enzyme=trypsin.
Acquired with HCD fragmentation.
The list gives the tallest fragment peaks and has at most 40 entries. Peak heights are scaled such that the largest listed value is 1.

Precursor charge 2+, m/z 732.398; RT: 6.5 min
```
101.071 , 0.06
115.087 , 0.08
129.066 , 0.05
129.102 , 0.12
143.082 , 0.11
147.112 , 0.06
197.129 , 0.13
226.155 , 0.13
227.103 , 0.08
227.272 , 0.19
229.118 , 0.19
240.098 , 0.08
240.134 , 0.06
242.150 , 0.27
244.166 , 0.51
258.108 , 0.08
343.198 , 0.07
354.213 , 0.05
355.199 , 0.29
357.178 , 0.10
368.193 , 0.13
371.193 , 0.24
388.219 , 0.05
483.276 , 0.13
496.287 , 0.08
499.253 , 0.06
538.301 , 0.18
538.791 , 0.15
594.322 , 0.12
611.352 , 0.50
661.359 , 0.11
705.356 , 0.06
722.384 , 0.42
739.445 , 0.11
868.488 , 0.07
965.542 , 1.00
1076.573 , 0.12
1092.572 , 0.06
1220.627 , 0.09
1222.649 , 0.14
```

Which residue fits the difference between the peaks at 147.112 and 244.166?
With a residue mass of 97.053, proline (P) matches the gap of 97.054.

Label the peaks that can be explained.
147.11 is y1 +K | 244.17 is y2 +P | 611.35 is y6 | 739.45 is y7 +K | 868.49 is y8 +E | 965.54 is y9 +P | 483.28 is y9++ | 1222.65 is y11 +EQ | 661.36 is y12++ +V | 143.08 is b2 +AA | 242.15 is b3 +V | 371.19 is b4 +E | 499.25 is b5 +Q | 1092.57 is b11 | 1220.63 is b12 +Q | 129.10 is y1-H2O | 226.16 is y2-H2O | 354.21 is y3-H2O | 355.20 is y3-NH3 | 594.32 is y6-NH3 | 1076.57 is y10-NH3 | 538.30 is y10-H2O++ | 538.79 is y10-NH3++ | 115.09 is a2 | 343.20 is a4 | 227.10 is int PE | 229.12 is int VE | 240.10 is int EQ-H2O | 240.13 is int PAA | 258.11 is int EQ | 357.18 is int VEQ | 368.19 is int PAAQ | 101.07 is Q immonium

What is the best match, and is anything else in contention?
AAVEQPEKPAAQPK 0.99

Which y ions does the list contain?
y1, y2, y6, y7, y8, y9, y11 and y12.

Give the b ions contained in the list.
b2, b3, b4, b5, b11 and b12.